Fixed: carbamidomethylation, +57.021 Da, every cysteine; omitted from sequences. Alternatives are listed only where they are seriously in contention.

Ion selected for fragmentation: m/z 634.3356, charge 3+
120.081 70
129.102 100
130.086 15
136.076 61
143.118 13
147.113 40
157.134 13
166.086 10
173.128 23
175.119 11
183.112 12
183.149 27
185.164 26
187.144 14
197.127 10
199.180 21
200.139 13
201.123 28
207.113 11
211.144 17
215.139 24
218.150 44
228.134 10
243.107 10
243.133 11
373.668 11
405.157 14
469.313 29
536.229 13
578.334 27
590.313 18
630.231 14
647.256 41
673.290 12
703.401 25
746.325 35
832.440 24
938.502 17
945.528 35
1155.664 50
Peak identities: 147.113 (y1); 218.150 (y2); 590.313 (y5); 703.401 (y6); 832.440 (y7); 945.528 (y8); 1155.664 (y10); 578.334 (y10^2); 405.157 (b3); 647.256 (b5); 746.325 (b6); 129.102 (y1-H2O); 130.086 (y1-NH3); 200.139 (y2-H2O); 201.123 (y2-NH3); 630.231 (b5-NH3); 183.149 (int PI-CO); 197.127 (int VP); 211.144 (int PI); 215.139 (int LE-CO); 228.134 (int QV); 243.107 (int NQ); 243.133 (int LE); 120.081 (F immonium)
Shortlist:
#1 CPFNQVPILEIKEDAK, probability 99%
Molecular formula: C85H137N21O26S
Error: +4.5 ppm
Measured neutral mass: 1899.985 Da

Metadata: Protein cleavage by trypsin. Fragmentation | HCD.